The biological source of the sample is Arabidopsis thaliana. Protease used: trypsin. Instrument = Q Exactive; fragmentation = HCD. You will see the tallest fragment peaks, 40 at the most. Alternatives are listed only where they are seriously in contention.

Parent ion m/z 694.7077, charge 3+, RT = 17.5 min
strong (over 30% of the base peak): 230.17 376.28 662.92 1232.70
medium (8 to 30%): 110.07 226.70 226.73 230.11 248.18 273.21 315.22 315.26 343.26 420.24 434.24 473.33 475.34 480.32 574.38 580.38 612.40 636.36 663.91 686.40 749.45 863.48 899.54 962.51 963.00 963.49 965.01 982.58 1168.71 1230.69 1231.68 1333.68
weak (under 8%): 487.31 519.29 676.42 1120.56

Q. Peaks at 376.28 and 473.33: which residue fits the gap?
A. The distance between the peaks is 97.05, which fits the residue mass of proline (P), 97.05.

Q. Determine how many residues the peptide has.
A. A total of 14 residues.

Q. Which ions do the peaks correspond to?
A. 376.28: y1+ +K[TMT6plex], 473.33: y2+ +P, 315.22: y3++ +R, 1120.56: y7+, 1333.68: y9+ +NV, 636.36: b4+, 749.45: b5+ +I, 863.48: b6+ +N, 612.40: y3-NH3+, 519.29: b3-H2O+, 230.17: intact tag

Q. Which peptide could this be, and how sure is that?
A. [TMT6plex]-GYSVINVSC[Carbamidomethyl]EDRPK[TMT6plex] (confidence 0.90)

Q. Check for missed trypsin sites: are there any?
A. No missed cleavages.

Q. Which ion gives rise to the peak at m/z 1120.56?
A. The signal at m/z 1120.56 is annotated y7+: the last 7 residues (SCEDRPK), charge 1+.

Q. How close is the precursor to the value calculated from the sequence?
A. The expected m/z is 694.7066, making the error +1.5 ppm.

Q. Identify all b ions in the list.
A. b4, b5 and b6.